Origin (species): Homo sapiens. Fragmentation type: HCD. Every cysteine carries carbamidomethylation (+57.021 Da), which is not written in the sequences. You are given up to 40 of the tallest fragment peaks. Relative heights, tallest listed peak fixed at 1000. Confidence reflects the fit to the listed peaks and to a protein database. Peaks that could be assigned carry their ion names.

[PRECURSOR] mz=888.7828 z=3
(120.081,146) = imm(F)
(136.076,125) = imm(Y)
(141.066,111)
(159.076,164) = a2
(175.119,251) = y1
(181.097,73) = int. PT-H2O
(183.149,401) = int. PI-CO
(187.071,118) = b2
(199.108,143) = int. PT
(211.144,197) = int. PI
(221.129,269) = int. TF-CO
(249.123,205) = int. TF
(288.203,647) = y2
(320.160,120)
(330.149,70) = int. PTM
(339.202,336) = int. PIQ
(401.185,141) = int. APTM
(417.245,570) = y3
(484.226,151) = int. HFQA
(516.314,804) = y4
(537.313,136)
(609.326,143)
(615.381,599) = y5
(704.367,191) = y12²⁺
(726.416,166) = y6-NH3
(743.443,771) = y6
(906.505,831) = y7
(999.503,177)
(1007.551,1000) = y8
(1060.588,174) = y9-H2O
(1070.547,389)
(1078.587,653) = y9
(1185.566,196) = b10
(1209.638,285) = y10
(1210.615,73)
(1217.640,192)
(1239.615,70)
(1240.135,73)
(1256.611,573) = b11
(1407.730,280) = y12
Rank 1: GEPIQTFHFQAPTMATYQVVELR picked at isotope +1
ID confidence: high
Molecular formula: C121H183N31O35S
Protein: SUN domain-containing protein 2 (SUN2, Q9UH99)
Position in protein: 671-693
Observed mass: 2663.327 Da (M+1 peak)